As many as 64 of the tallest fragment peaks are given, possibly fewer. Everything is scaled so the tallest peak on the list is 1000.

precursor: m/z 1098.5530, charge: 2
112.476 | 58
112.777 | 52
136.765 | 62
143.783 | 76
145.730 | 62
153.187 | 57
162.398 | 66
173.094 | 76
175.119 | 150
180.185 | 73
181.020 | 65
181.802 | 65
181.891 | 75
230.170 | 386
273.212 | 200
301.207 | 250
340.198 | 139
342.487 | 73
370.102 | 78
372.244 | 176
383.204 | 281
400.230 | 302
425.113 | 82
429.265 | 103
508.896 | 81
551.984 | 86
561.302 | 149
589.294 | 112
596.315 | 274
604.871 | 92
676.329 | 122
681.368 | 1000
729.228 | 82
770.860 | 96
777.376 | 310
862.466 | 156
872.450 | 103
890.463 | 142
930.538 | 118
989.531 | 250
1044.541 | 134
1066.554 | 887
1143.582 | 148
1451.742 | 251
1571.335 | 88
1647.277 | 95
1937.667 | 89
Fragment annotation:
y_1: 175.12
y_4: 400.23
b_1: 301.21
b_2: 372.24
b_3: 429.27
b_4: 589.29
b_5: 676.33
b_6: 777.38
b_7: 890.46
b_8: 989.53
b_12: 1451.74
y_4-NH3: 383.20
y_7-CH4SO: 681.37
y_11-CH4SO: 1143.58
b_7-H2O: 872.45
a_1: 273.21
a_4: 561.30
a_7: 862.47
precursor-CH4SO++: 1066.55
intact tag: 230.17
Proposed peptides: {"(tmt)-AAGC(cam)STLVFTVDM(ox)PTPGAR": "99%"}
PTMs: a TMT 6/10/11-plex tag on the N-terminus, carbamidomethylation on C4 and oxidation on M13 | Elemental formula: C91[13C]4H155N24[15N]O30S2 | Backbone bonds with an ion: 11 of 18 | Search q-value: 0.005 | Stretches of unproven order: F9-D12, M13-T15, P16-A18

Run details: Enzymatic digestion was performed using trypsin. The mass spectrometer was Orbitrap Fusion Lumos.